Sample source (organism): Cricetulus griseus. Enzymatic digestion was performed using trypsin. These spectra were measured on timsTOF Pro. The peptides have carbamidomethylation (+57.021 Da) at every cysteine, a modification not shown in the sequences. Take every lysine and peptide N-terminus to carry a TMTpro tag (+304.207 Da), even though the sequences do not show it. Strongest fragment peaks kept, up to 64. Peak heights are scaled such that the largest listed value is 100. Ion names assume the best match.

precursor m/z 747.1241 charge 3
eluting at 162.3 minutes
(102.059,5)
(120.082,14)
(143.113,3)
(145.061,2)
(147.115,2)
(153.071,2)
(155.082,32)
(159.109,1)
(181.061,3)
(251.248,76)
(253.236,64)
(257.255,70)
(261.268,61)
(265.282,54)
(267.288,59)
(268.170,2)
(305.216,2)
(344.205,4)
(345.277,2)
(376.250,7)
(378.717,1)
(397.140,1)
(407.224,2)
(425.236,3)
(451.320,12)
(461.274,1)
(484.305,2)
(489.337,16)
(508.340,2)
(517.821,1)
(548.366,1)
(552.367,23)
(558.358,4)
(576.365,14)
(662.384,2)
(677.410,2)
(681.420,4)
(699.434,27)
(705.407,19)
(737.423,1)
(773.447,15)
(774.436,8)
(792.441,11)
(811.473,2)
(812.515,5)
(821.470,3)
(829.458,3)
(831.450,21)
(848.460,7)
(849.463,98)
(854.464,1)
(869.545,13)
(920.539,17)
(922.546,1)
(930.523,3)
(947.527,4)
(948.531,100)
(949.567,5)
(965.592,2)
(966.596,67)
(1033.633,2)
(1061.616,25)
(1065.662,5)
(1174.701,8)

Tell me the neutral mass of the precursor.
Neutral mass: 2238.350 Da; formula: (m/z − 1.00728) × 3.

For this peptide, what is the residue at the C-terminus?
The residue is lysine (K).

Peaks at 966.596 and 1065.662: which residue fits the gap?
Delta = 99.066; match: valine (V) (residue mass 99.068).

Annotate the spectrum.
- 451.320: y1
- 552.367: y2
- 699.434: y3
- 812.515: y4
- 869.545: y5
- 966.596: y6
- 1065.662: y7
- 376.250: b1
- 489.337: b2
- 576.365: b3
- 705.407: b4
- 792.441: b5
- 849.463: b6
- 948.531: b7
- 1061.616: b8
- 1174.701: b9
- 268.170: y2-17(2+)
- 681.420: y3-18
- 949.567: y6-17
- 558.358: b3-18
- 774.436: b5-18
- 831.450: b6-18
- 930.523: b7-18
- 548.366: a3
- 677.410: a4
- 821.470: a6
- 920.539: a7
- 145.061: int SG
- 155.082: int PG
- 120.082: imm(F)
- 305.216: tag ion

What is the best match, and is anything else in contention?
AISESGVILVPGLFTK
Probability correct: 0.99

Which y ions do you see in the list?
y1, y2, y3, y4, y5, y6 and y7.

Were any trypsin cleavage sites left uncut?
No.